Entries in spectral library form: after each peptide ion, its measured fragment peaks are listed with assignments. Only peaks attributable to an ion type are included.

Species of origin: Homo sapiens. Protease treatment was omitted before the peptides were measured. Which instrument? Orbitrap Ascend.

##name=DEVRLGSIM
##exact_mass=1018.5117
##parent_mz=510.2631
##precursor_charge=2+
m/z (Th),I,ion
870.469,1000,b8
757.386,998,b7
842.475,769,a8
775.451,440,y7
150.058,384,y1
739.375,316,b7-H2O
217.082,284,a2
245.077,190,b2
676.382,161,y6
500.248,129,b4
729.389,98,a7
263.142,96,y2
501.745,76,precursor-NH3++
613.325,70,b5
Conf.: 99%

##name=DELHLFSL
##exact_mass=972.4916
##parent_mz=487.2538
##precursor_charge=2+
m/z (Th),I,ion
608.304,1000,b5
495.221,920,b4
217.082,845,a2
219.134,818,y2
755.373,767,b6
824.396,726,b7-H2O
245.077,658,b2
132.102,612,y1
842.404,498,b7
251.150,299,int LH
110.071,275,imm(H)
215.139,258,int EL-CO
364.235,241,int LHL
201.123,175,y2-H2O
467.227,158,a4
727.381,154,a6
243.134,142,int EL
207.113,128,int FS-CO
235.109,105,int FS
358.160,102,b3
Conf.: 99%